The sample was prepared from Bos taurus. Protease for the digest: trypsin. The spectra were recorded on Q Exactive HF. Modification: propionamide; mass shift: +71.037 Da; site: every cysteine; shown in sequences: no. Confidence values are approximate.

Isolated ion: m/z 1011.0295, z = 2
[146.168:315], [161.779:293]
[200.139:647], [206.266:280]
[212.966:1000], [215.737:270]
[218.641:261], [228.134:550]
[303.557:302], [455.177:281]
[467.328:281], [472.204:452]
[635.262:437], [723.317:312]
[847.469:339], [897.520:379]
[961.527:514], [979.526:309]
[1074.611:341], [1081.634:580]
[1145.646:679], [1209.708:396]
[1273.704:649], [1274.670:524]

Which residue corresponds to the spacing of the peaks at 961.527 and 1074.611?
A gap of 113.084 fits leucine or isoleucine (L/I), residue mass 113.084.

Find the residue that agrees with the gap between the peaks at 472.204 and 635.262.
The gap amounts to 163.058; the matching residue is tyrosine (Y) at residue mass 163.063.

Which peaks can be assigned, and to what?
847.469 (y7), 961.527 (y8), 1074.611 (y9), 1145.646 (y10), 1273.704 (y11), 228.134 (b2), 472.204 (b4), 635.262 (b5), 897.520 (y8-64), 1209.708 (y11-64), 455.177 (b4-17), 200.139 (a2)

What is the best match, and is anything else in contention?
NLEDYLQALNVNM[Oxidation]ALRK - confident

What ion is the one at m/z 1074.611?
The identity of the m/z 1074.611 peak is y9: the last 9 residues (LNVNMALRK), charge 1+.

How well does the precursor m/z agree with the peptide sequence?
The theoretical m/z is 1011.0279, which gives an error of +1.6 ppm.

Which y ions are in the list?
y7, y8, y9, y10 and y11.

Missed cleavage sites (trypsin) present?
1: after R16.